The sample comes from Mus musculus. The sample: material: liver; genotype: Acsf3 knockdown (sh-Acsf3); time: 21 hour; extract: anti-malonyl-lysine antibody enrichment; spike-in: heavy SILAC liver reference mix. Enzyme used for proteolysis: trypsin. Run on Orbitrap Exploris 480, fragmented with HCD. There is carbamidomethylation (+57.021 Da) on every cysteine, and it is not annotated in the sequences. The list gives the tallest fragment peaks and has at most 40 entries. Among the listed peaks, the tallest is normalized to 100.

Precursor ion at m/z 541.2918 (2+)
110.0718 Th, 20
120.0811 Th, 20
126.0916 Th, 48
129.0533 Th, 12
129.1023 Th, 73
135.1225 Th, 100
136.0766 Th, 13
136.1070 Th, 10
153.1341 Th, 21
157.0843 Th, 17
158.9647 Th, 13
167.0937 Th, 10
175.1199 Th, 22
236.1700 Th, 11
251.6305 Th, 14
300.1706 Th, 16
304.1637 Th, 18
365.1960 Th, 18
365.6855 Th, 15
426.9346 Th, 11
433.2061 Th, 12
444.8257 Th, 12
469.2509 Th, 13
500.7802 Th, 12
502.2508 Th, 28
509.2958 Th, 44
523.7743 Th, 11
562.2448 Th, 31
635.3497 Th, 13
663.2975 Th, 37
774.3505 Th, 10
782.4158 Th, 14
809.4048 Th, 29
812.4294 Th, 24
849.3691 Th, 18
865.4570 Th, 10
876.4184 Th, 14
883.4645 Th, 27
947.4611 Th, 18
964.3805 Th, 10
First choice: K(+6)ATQEAFM(ox)K(+6) - good
Modified residues: a heavy SILAC label on K1, oxidation on M8 and a heavy SILAC label on K9
Mass error: +1.3 ppm
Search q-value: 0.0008
Protein match: Fructose-bisphosphate aldolase B (Aldob, Q91Y97)
Protein positions: 322-330
Peak assignments: Imm-F (120.08); y1-H2O (135.12); y1-NH3 (136.11); y1 (153.13); y2-CH4SO (236.17); y2 (300.17); precursor-CH4SO++ (509.30); b6 (635.35); b7 (782.42); y7-CH4SO (812.43); b8-CH4SO (865.46); y7 (876.42); y8-CH4SO (883.46); y8 (947.46)